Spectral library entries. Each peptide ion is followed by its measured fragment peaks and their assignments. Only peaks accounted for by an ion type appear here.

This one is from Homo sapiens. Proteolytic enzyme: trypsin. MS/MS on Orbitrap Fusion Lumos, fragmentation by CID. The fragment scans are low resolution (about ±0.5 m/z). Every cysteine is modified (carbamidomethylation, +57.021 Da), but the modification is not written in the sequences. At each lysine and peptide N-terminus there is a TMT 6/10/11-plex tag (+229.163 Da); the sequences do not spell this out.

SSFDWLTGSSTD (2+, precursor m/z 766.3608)
(322.14 1221) (y3), (376.28 960) (a2), (466.22 1743) (y5)
(567.25 6340) (y6), (666.38 1065) (b4), (680.31 2514) (y7)
(757.39 3873) (prec-H2O^2+), (852.45 3131) (b5), (866.52 779) (y8)
(965.50 10000) (b6), (981.45 748) (y9), (1066.57 6047) (b7)
(1123.57 1625) (b8), (1210.62 5628) (b9), (1297.62 2083) (b10)
Conf.: 0.99

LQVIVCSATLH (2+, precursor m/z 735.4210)
(471.36 1520) (b2), (570.45 1525) (b3), (683.52 3467) (b4)
(782.57 3196) (b5), (942.57 1188) (b6), (1083.63 1135) (b8-NH3)
(1183.70 1357) (b9-H2O), (1184.66 3145) (b9-NH3), (1201.67 1091) (b9)
(1296.82 1443) (b10-H2O), (1297.80 10000) (b10-NH3)
Conf.: 0.99